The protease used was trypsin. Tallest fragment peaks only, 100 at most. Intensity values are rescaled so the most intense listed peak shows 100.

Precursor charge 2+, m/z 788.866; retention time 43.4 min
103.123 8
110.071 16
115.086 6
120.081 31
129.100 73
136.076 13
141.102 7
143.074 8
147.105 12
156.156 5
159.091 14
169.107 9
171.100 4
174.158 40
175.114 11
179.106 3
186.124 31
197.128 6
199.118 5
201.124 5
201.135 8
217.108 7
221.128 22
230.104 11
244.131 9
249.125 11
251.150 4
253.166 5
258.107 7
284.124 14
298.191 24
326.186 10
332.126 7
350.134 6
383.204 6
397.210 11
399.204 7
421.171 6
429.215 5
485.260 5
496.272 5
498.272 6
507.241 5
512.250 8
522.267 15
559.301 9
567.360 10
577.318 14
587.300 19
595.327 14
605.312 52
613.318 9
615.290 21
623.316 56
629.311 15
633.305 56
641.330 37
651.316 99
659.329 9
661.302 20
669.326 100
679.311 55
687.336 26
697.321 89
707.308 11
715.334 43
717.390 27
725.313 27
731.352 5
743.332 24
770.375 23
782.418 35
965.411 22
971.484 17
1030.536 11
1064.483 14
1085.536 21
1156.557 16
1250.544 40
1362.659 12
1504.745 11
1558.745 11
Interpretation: DSFAANWGVMVSHR
Match confidence: 0.85
Other possibilities: something else, probability 0.15
Chemical formula: C69H101N21O20S | Calculated monoisotopic mass: 1575.7252 Da | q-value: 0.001 | Peptide ends: one end was not made by the enzyme
Assigned peaks: 175.114: y1, 399.204: y3, 498.272: y4, 629.311: y5, 971.484: y8, 1085.536: y9, 1156.557: y10, 731.352: y13++, 350.134: b3, 421.171: b4, 605.312: y11-H2O++, 679.311: y12-NH3++, 332.126: b3-H2O, 110.071: immonium H, 120.081: immonium F, 159.091: immonium W